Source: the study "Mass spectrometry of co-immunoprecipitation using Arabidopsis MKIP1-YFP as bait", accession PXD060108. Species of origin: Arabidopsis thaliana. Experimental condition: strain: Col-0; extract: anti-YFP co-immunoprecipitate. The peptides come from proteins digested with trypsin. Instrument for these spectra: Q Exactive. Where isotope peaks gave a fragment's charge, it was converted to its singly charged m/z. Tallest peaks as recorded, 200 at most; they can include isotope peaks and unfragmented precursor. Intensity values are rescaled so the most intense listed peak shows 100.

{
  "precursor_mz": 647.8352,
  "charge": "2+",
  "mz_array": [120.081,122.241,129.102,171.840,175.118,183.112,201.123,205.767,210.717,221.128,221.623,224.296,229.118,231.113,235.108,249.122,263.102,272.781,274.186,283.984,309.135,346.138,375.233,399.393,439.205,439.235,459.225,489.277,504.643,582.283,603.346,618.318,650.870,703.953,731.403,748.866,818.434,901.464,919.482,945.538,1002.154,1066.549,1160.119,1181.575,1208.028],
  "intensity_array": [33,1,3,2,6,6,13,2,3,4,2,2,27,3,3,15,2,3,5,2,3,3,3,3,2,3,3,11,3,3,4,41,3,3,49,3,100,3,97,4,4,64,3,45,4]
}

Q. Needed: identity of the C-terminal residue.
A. Arginine, R.

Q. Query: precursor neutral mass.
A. Computed: 1293.656 Da. Method: (m/z − 1.00728) × 2.

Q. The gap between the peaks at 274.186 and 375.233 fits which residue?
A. With a residue mass of 101.048, threonine (T) matches the gap of 101.047.

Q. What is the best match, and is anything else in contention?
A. IDFTSLENTVR - very strong, 99%

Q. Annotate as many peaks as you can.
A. y7 (818.434); y8 (919.482); y9 (1066.549); y6 (731.403); y10 (1181.575); y5 (618.318); imm F (120.081); b2 (229.118); internal FT (249.122); a2 (201.123); y4 (489.277); y1 (175.118); y2 (274.186); internal FT-CO (221.128); y8-H2O (901.464); b4-H2O (459.225); y10-H2O^2 (582.283); internal DF-CO (235.108); internal FT-H2O (231.113); y3 (375.233); internal DF (263.102)

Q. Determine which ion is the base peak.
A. m/z 818.434 is labelled y7, which refers to the last 7 residues (SLENTVR), charge 1+.

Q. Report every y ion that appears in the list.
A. y1, y2, y3, y4, y5, y6, y7, y8, y9 and y10.

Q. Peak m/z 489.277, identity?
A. m/z 489.277 represents y4, namely the last 4 residues (NTVR), charge 1+.